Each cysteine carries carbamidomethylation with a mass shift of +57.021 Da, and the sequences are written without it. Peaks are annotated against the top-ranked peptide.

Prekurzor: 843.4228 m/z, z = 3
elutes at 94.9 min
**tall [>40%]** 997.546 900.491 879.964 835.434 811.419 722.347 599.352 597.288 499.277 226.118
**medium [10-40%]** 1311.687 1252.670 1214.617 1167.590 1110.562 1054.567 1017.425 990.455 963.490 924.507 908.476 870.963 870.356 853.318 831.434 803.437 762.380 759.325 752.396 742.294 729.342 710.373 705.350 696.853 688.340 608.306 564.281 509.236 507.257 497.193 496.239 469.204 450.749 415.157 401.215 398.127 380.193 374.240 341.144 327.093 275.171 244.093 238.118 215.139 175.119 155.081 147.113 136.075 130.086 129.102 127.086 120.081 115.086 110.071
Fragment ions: 147.113 y1 +K | 275.171 y3 +GA | 374.240 y4 +V | 599.352 y7 +PGA | 803.437 y9 +GF | 900.491 y10 +P | 450.749 y10++ | 997.546 y11 +P | 499.277 y11++ | 1054.567 y12 +G | 1252.670 y14 +PT | 831.434 y19++ | 879.964 y20++ +P | 908.476 y21++ +G | 415.157 b5 | 129.102 y1-H2O | 130.086 y1-NH3 | 870.963 y20-H2O++ | 327.093 b4-NH3 | 398.127 b5-NH3 | 497.193 b6-NH3 | 127.086 int GP-CO | 155.081 int GP | 226.118 int AGP | 244.093 int DGA | 507.257 int PPGPTG | 120.081 immonium F
Sequences that fit:
1. GNDGAVGAAGPPGPTGPTGPPGFPGAVGAK	high, 90%
Modified residues: none; Chemical formula: C111H170N32O36; Theoretical neutral mass: 2527.2455 Da; Mass error: +0.4 ppm; Intensity explained: 51%; Bonds covered: 13 of 29; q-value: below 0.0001; Protein: Collagen alpha-1(I) chain (Col1a1, P11087); Protein positions: 312-341; Species: Mus musculus; Order taken from the database: G1-A5, V6-A9, P12-G16, P17-T18, G22-F23, P24-A26, G28-A29
Probably co-isolated: LEHEVNIQFPDKDDGNQPQDQITITGYEK/4 at m/z 843.65, with 380.193 b3 | 496.239 y4 | 509.236 b4 | 597.288 y5 | 608.306 b5 | 710.373 y6 | 722.347 b6 | 811.419 y7 | 835.434 b7 | 924.507 y8 | 963.490 b8 | 1110.562 b9 | 1167.590 y10

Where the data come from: The biological source of the sample is Mus musculus. Digestion of the proteins employed trypsin. Fragmentation: HCD; instrument: Orbitrap Exploris 480.